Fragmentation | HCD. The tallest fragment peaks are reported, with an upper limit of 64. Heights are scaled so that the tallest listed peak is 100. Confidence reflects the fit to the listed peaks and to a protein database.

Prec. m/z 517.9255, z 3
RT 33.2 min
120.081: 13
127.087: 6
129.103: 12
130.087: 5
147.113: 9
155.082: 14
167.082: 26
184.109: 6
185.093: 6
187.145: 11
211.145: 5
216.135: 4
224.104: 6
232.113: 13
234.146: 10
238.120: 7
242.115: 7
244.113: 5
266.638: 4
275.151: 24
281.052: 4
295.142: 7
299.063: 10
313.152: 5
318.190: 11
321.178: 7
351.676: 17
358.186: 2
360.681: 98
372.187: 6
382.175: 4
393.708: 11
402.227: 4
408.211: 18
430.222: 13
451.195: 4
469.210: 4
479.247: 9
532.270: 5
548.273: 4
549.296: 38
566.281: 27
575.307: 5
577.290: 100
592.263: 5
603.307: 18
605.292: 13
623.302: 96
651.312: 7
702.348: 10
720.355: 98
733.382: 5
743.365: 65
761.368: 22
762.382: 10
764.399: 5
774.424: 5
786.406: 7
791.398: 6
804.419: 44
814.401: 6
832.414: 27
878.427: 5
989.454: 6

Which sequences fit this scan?
RSWFPSAPGSASSSK [99%]

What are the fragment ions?
immonium F = 120.081; int PG-CO = 127.087; y1-H2O = 129.103; y1-NH3 = 130.087; y1 = 147.113; int PG = 155.082; int PS-H2O = 167.082; int PS = 185.093; y2-H2O = 216.135; int PGS-H2O = 224.104; y2 = 234.146; int PGS = 242.115; int SAPG = 313.152; y3 = 321.178; y8-H2O++ = 351.676; y8++ = 360.681; b6-H2O++ = 372.187; a3 = 402.227; y4 = 408.211; b3 = 430.222; y5 = 479.247; y6-H2O = 548.273; a4 = 549.296; y6 = 566.281; b4 = 577.290; y7-H2O = 605.292; y7 = 623.302; y8-H2O = 702.348; y8 = 720.355; b6-H2O = 743.365; y9 = 791.398; a7 = 804.419; b7-H2O = 814.401; b7 = 832.414; y10 = 878.427

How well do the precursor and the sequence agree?
The calculated m/z comes out at 517.9232, for an error of +4.5 ppm.

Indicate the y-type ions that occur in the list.
y1, y2, y3, y4, y5, y6, y7, y8, y9 and y10.